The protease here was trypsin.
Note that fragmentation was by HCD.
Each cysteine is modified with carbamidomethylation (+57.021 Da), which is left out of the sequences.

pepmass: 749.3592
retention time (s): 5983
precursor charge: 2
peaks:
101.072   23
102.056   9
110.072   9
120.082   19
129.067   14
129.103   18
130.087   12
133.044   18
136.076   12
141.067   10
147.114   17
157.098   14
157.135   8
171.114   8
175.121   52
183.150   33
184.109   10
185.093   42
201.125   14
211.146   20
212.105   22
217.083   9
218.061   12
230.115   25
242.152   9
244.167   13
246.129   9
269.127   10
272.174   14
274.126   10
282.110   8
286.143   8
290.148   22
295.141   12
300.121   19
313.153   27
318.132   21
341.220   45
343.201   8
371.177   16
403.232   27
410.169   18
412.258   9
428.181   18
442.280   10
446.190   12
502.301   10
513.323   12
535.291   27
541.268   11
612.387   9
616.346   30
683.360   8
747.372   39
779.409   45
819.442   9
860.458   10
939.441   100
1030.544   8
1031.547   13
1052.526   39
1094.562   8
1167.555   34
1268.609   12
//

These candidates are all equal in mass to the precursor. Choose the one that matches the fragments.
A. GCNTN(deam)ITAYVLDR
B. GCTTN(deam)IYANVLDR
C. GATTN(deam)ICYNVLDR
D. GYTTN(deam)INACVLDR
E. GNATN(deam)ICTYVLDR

Answer: C
In terms of matched b and y ions, the counts are 5 for A, 6 for B, 13 for C, 4 for D and 4 for E.

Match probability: 99%
Assignments:
* 101.07 = a2
* 129.07 = b2
* 133.04 = imm. C(cam)
* 136.08 = imm. Y
* 175.12 = y1
* 212.11 = b3-H2O
* 217.08 = TN(deam) internal
* 230.12 = b3
* 246.13 = IC-CO internal
* 274.13 = IC internal
* 290.15 = y2
* 300.12 = TTN(deam)-H2O internal
* 313.15 = b4-H2O
* 318.13 = TTN(deam) internal
* 403.23 = y3
* 428.18 = b5-H2O
* 446.19 = b5
* 502.30 = y4
* 541.27 = b6-H2O
* 616.35 = y5
* 779.41 = y6
* 939.44 = y7
* 1052.53 = y8
* 1167.56 = y9
* 1268.61 = y10